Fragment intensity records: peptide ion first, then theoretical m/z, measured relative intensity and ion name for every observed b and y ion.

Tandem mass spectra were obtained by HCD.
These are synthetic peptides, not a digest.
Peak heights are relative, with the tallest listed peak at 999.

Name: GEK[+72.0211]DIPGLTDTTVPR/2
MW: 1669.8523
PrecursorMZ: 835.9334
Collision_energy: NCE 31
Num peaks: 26
175.119 81 y1
187.071 44 b2
272.172 116 y2
371.240 26 y3
387.187 210 b3
441.732 11 b8++
472.288 71 y4
492.256 18 b9++
502.214 319 b4
528.788 26 y10++
573.336 96 y5
585.330 5 y11++
615.298 126 b5
688.362 47 y6
769.373 27 b7
789.410 82 y7
882.457 2 b8
902.494 9 y8
959.516 48 y9
983.504 2 b9
1056.568 999 y10
1169.652 72 y11
1199.579 4 b11
1284.679 67 y12
1399.695 3 b13
1484.796 3 y13

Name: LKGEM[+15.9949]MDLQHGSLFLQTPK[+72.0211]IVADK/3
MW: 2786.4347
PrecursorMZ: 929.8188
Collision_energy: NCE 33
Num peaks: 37
147.113 378 y1
242.186 300 b2
262.140 309 y2
333.177 458 y3
411.180 57 b7++
421.753 111 y7++
428.250 99 b4
432.245 422 y4
545.329 263 y5
575.286 68 b5
600.281 44 b10++
628.792 116 b11++
672.308 368 b12++
728.850 191 b13++
745.445 83 y6
802.384 251 b14++
821.353 88 b7
842.498 999 y7
858.926 196 b15++
863.480 104 y15++
922.955 216 b16++
934.437 66 b8
943.546 571 y8
973.479 138 b17++
1041.565 68 y18++
1062.496 209 b9
1071.604 338 y9
1122.064 100 b19++
1184.688 436 y10
1273.635 338 y22++
1331.757 330 y11
1343.608 67 b12
1444.841 102 y12
1531.873 105 y13
1588.895 212 y14
1603.761 106 b14
1725.953 87 y15

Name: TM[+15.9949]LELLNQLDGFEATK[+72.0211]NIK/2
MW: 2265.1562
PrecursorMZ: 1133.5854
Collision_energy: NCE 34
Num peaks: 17
147.113 284 y1
249.090 999 b2
260.197 240 y2
362.174 716 b3
374.240 259 y3
491.217 757 b4
574.356 580 y4
604.301 299 b5
675.404 429 y5
717.385 255 b6
746.441 505 y6
875.483 337 y7
1079.573 786 y9
1194.600 643 y10
1307.684 548 y11
1435.743 424 y12
1549.786 596 y13

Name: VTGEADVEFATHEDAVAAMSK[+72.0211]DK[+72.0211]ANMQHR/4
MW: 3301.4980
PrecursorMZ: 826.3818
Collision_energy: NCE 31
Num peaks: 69
175.119 509 y1
201.123 999 b2
258.145 106 b3
286.142 75 y4++
312.178 396 y2
343.164 24 y5++
378.682 28 y6++
387.187 189 b4
440.236 222 y3
458.225 95 b5
478.740 216 y7++
536.254 159 y8++
571.277 225 y4
573.251 64 b6
629.291 21 b12++
636.312 100 y9++
679.828 183 y10++
685.320 434 y5
728.337 81 y18+++
745.348 138 y11++
756.357 420 y6
762.020 27 y19+++
780.867 128 y12++
785.699 44 y20+++
786.844 55 b15++
801.362 40 b8
816.385 114 y13++
834.721 39 y21+++
836.378 38 b16++
865.919 87 y14++
873.402 9 b24+++
877.736 92 y22+++
901.438 54 y15++
910.759 69 y23+++
911.417 121 b25+++
949.101 150 y24+++
956.473 224 y7
958.951 34 y16++
972.780 103 y25+++
1015.794 64 y26+++
1016.452 83 b20++
1019.468 14 b10
1023.473 88 y17++
1034.801 229 y27+++
1043.469 13 b28+++
1068.484 69 y28+++
1071.500 376 y8
1092.002 105 y18++
1120.516 2 b11
1142.526 129 y19++
1178.044 88 y20++
1251.579 49 y21++
1257.575 28 b12
1271.616 133 y9
1309.600 17 b24++
1316.100 76 y22++
1358.648 215 y10
1365.634 47 y23++
1366.621 16 b25++
1423.148 28 y24++
1458.666 17 y25++
1489.689 79 y11
1501.644 4 b14
1560.726 100 y12
1631.763 30 y13
1671.750 9 b16
1801.868 7 y15
1813.824 11 b18
1916.895 3 y16

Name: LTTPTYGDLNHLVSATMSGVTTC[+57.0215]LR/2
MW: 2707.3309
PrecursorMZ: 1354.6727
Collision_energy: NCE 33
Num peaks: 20
175.119 465 y1
288.203 106 y2
549.281 130 y4
650.329 210 y5
749.397 95 y6
806.419 156 y7
893.451 222 y8
980.478 157 b19++
1024.491 167 y9
1125.539 331 y10
1196.576 280 y11
1197.083 203 y22++
1213.585 187 b11
1283.608 999 y12
1326.669 175 b12
1382.677 753 y13
1425.737 182 b13
1495.761 520 y14
1632.820 185 y15
1746.863 169 y16

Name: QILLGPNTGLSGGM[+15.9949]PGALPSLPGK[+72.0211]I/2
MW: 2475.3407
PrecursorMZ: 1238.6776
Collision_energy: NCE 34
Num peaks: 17
242.150 38 b2
332.218 154 y2
355.234 35 b3
389.239 55 y3
468.318 12 b4
486.292 999 y4
525.340 6 b5
599.376 71 y5
736.435 9 b7
783.461 192 y7
820.440 27 y17++
837.483 11 b8
894.504 11 b9
896.545 26 y8
1007.588 11 b10
1121.656 55 y11
1208.663 24 b13

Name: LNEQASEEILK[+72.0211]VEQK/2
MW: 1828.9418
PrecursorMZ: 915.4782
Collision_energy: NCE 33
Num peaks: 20
147.113 271 y1
228.134 999 b2
275.171 341 y2
357.177 811 b3
404.214 542 y3
485.235 173 b4
503.282 977 y4
556.273 203 b5
703.398 950 y5
816.483 880 y6
901.390 81 b8
929.567 421 y7
1014.474 68 b9
1058.609 408 y8
1187.652 321 y9
1274.684 962 y10
1327.674 73 b11
1345.721 777 y11
1473.780 156 y12
1602.822 106 y13

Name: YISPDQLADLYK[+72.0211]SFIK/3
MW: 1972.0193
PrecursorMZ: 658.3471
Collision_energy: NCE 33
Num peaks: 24
147.113 274 y1
204.136 26 y3++
260.197 185 y2
277.155 276 b2
347.710 29 y5++
364.187 349 b3
407.265 175 y3
429.242 128 y6++
461.239 17 b4
485.784 49 y7++
494.297 487 y4
576.266 92 b5
694.413 757 y5
704.325 464 b6
817.409 143 b7
848.943 26 y14++
857.477 999 y6
888.446 29 b8
970.561 270 y7
1003.473 186 b9
1085.588 594 y8
1116.557 52 b10
1156.625 373 y9
1269.709 119 y10